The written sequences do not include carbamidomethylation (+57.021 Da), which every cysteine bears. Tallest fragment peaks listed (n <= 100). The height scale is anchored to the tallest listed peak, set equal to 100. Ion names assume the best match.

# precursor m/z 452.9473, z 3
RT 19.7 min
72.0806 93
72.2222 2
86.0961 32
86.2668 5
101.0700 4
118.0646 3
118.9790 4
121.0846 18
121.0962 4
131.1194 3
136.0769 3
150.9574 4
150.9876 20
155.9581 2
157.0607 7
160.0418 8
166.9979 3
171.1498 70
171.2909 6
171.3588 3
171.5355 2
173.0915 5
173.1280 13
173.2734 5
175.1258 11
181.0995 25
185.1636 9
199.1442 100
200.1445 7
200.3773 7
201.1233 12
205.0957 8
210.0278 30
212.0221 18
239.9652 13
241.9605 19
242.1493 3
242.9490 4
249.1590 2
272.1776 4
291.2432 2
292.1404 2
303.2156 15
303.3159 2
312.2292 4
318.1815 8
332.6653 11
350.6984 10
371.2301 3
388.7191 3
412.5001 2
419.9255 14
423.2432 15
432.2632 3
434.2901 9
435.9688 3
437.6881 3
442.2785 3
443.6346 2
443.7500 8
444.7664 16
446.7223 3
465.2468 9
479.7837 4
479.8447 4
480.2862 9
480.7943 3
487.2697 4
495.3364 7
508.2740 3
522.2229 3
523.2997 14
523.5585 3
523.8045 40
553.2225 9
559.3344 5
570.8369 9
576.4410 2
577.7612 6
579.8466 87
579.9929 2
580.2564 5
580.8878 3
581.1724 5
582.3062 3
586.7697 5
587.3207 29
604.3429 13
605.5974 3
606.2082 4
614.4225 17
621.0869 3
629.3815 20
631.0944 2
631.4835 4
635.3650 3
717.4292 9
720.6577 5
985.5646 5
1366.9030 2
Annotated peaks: {"303.2156": "y2", "432.2632": "y3", "604.3429": "y5", "717.4292": "y6", "423.2432": "y7(2+)", "479.7837": "y8(2+)", "523.2997": "y9(2+)", "579.8466": "y10(2+)", "629.3815": "y11(2+)", "419.9255": "y11(3+)", "199.1442": "b2", "312.2292": "b3", "587.3207": "y5-NH3", "350.6984": "y6-NH3(2+)", "570.8369": "y10-H2O(2+)", "171.1498": "a2", "173.0915": "TA internal", "173.1280": "IS-CO internal", "201.1233": "IS internal", "242.1493": "LQ internal", "72.0806": "imm. V", "86.0961": "imm. L/I", "101.0700": "imm. Q"}
Proposed sequence: VVISLQLTAEKR (99%)
Elemental formula: C60H109N17O18 | Theoretical neutral mass: 1355.8136 Da | Precursor mass error: +4.7 ppm | Backbone bonds with an ion: 9 of 11 | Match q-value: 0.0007 | Observed mass: 1355.820 Da | Order taken from the database: T8-A9, K11-R12

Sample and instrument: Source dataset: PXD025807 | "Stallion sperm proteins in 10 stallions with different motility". Derived from Equus caballus. The sample: material: spermatozoa; method: reversed-phase UHPLC, positive ESI, Q-TOF, auto MS/MS, label-free. The sample was digested using trypsin. MS/MS fragmentation: CID.